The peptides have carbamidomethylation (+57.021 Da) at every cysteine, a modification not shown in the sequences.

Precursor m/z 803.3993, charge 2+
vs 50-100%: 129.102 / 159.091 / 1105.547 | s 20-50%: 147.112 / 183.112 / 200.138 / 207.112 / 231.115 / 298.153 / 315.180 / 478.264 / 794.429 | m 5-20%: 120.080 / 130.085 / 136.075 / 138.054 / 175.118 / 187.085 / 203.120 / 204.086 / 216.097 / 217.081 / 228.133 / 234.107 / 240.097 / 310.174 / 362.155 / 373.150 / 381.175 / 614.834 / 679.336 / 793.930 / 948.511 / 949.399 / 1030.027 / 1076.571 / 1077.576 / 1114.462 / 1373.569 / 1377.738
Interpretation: GEWKPSEISNPAYK, probability 90%
Calculated monoisotopic mass: 1604.7835 Da
Precursor error: +0.4 ppm
Share of listed intensity explained: 46%
Bonds covered: 6 of 13
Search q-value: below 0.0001
From protein: Calreticulin (CALR, A0A671VE88)
Residues: 274-287
Measured neutral mass: 1604.784 Da
Order not fixed by the main ion series: G1-W3, P5-I8, S9-N10, P11-A12
Assignments: 147.11 y1, 310.17 y2, 478.26 y4, 679.34 y6, 1105.55 y10, 373.15 b3, 129.10 y1-H2O, 130.09 y1-NH3, 136.08 immonium Y, 159.09 immonium W

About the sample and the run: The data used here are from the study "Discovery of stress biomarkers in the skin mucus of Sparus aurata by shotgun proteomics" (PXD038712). Taxon: Sparus aurata. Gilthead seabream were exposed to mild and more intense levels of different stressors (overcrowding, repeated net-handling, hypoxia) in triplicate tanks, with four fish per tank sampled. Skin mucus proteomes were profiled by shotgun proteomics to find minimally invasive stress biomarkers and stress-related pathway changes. Sample conditions: material: skin mucus; treatment: hypoxia. Protease for the digest: trypsin. Run on Q Exactive.